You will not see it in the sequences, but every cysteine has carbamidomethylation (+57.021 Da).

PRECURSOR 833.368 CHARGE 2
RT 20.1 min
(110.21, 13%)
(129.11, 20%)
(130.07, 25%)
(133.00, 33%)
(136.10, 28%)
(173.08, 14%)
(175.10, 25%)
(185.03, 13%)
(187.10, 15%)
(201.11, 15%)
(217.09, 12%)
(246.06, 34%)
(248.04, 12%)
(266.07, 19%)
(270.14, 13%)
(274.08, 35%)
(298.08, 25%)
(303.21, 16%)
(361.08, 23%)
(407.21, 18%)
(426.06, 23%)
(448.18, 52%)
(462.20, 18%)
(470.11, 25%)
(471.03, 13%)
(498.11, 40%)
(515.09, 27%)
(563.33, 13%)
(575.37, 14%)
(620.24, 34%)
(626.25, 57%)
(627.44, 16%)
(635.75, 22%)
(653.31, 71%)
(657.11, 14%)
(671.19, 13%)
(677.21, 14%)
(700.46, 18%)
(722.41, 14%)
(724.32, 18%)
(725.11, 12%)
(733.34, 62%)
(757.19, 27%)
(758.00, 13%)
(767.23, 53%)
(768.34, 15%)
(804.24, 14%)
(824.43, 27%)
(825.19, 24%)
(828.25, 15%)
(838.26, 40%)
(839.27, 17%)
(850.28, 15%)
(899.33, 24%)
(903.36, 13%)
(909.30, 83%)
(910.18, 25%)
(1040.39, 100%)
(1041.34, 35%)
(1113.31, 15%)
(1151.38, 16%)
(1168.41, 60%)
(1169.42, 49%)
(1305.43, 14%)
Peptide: SLCHQMAAFGDCLR - firm, 99%
Molecular formula: C68H108N22O21S3
Monoisotopic mass: 1664.7222 Da
Cleavages seen: 10 of 13
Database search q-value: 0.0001
Precursor neutral mass: 1664.721 Da
Order not fixed by the main ion series: S1-L2, G10-D11, C12-L13
Matched peaks: 173.08 (a2); 175.10 (y1); 201.11 (b2); 270.14 (y2-H2O); 361.08 (b3); 448.18 (y3); 470.11 (a4); 498.11 (b4); 620.24 (y5); 626.25 (b5); 627.44 (b5+i); 653.31 (y11^2); 733.34 (y12^2); 757.19 (b6); 758.00 (b6+i); 767.23 (y6); 768.34 (y6+i); 824.43 (p-H2O^2); 828.25 (b7); 838.26 (y7); 839.27 (y7+i); 899.33 (b8); 909.30 (y8); 910.18 (y8+i); 1040.39 (y9); 1041.34 (y9+i); 1151.38 (y10-NH3); 1168.41 (y10); 1169.42 (y10+i); 1305.43 (y11)

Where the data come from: The study covers Drosophila melanogaster and Homo sapiens. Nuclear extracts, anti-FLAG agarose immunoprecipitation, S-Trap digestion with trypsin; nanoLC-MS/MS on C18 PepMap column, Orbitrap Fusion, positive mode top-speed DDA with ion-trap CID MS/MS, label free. Sample details: strain: S2. Digestion: trypsin. The spectra were recorded on Orbitrap Fusion. Low-resolution MS/MS; allow 0.5 m/z on fragment masses.